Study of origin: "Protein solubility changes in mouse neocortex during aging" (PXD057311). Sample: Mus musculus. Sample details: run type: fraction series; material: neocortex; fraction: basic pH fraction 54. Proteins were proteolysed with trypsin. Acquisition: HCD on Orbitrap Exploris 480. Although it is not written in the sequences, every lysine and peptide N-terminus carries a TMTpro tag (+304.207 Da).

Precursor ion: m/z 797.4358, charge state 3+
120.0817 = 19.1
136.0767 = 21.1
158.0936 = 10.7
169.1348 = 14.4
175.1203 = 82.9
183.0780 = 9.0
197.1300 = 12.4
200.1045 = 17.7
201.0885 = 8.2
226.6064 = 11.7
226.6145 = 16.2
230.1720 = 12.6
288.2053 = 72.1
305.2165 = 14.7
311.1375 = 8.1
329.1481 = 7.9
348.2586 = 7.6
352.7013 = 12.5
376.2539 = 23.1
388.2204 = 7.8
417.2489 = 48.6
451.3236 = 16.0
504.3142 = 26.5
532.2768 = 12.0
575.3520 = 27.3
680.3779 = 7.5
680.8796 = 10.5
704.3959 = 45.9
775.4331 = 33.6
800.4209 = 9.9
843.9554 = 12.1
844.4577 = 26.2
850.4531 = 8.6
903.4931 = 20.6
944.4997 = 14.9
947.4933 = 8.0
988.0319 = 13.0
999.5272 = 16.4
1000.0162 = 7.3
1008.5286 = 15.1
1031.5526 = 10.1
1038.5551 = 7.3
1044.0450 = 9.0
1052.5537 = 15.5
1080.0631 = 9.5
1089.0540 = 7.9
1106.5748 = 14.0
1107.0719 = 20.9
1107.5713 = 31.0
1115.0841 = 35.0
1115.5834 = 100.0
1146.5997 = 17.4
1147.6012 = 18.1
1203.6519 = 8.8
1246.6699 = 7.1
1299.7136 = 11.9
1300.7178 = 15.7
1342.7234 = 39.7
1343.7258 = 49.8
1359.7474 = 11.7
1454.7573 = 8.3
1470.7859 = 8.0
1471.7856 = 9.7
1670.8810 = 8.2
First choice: AQAEAQQPVFNTLRDELR
P(correct): 99%
Molecular formula: C97[13C]7H169N29[15N]2O33
Error: +7.6 ppm
Share of listed intensity explained: 59%
Cleavages seen: 11 of 17
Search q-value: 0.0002
Protein: Plectin (Plec, Q9QXS1)
Residues: 1282-1299
Species: Mus musculus
Neutral mass: 2389.286 Da
Residues the ladder does not order: P8-R14
Peak identities: 175.1203 -> y1 | 288.2053 -> y2 | 1343.7258 -> y11-17 iso1 | 417.2489 -> y3 | 704.3959 -> b4 | 1342.7234 -> y11-17 | 775.4331 -> b5 | 575.3520 -> b3 | 504.3142 -> b2 | 376.2539 -> b1 | 903.4931 -> b6 | 120.0817 -> imm(F) | 1147.6012 -> y9-17 iso1 | 200.1045 -> int QA | 1146.5997 -> y9-17 | 999.5272 -> y8-17 | 305.2165 -> whole tag | 169.1348 -> int PV-28 | 197.1300 -> int PV | 843.9554 -> y14^2+ | 532.2768 -> y4 | 1359.7474 -> y11 | 158.0936 -> y1-17 | 680.8796 -> y11^2+ iso1 | 1031.5526 -> b7 | 1471.7856 -> b11-18 iso1 | 183.0780 -> int AE-18 | 201.0885 -> int AE | 311.1375 -> int QAE-18 | 1470.7859 -> b11-18 | 329.1481 -> int QAE | 348.2586 -> a1 | 680.3779 -> y11^2+